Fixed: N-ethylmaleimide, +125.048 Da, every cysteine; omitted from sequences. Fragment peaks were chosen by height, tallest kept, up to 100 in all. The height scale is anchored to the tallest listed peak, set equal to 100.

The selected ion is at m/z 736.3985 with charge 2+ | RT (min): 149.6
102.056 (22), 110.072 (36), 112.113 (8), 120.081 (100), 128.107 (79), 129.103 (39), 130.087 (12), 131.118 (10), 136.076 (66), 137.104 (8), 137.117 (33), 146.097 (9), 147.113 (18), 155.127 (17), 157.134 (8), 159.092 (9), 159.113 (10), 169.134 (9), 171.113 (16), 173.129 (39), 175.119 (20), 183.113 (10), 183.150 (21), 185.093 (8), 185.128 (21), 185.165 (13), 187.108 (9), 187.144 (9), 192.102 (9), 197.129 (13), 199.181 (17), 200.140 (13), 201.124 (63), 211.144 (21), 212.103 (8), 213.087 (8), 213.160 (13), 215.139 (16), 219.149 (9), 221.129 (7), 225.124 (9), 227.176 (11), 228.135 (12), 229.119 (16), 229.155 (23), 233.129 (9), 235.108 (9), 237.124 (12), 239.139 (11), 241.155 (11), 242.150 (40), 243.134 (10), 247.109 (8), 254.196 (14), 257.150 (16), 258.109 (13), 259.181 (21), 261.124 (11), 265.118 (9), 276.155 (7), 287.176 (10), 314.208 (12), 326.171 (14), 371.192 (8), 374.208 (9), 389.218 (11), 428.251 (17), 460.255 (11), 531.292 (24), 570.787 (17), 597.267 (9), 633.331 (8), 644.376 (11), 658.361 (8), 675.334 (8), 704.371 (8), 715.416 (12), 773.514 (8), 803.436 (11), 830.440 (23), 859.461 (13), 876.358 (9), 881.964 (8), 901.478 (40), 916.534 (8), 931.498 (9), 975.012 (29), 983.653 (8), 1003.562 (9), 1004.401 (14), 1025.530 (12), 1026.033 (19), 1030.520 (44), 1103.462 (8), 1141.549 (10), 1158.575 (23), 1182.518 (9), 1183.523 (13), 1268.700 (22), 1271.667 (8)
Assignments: 185.128 [y1], 389.218 [y3], 460.255 [y4], 531.292 [y5], 644.376 [y6], 715.416 [y7], 830.440 [y8], 901.478 [y9], 1030.520 [y10], 1158.575 [y11], 1271.667 [y12], 201.124 [b2], 314.208 [b3], 1141.549 [y11-NH3], 570.787 [y11-H2O^2+], 183.113 [b2-H2O], 173.129 [a2], 258.109 [internal-ADA], 371.192 [internal-LQE], 102.056 [imm. E], 120.081 [imm. F]
Peptide matches:
1. SLLQEADALAAGFR[+10.0083] - very likely, 90%
Mods: a heavy SILAC label on R14 | Chemical formula: C58[13C]6H104N14[15N]4O21 | Calculated monoisotopic mass: 1470.7706 Da | Intensity explained: 31% | Bonds covered: 11 of 13 | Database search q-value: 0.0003 | Protein: Medium-chain acyl-CoA ligase ACSF2, mitochondrial (Acsf2, Q9VMR6) | Location: 79-92 | Protein's organism: Drosophila melanogaster | Measured neutral mass: 1470.782 Da | Residues whose order the peaks leave open: S1-L2, G12-F13

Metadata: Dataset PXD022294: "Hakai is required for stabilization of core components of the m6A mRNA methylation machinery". The origin of the sample is Drosophila melanogaster. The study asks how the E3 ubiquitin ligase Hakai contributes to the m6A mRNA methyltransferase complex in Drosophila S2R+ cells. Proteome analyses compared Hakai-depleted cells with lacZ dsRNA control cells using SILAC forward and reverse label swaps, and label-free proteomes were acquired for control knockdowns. Recorded for this sample: strain: S2R+; material: cells; silac mix: Hakai knockdown (heavy) vs lacZ control knockdown (light), forward. Protein digestion was performed with trypsin. The measurements used Q Exactive Plus as the mass spectrometer and HCD for fragmentation.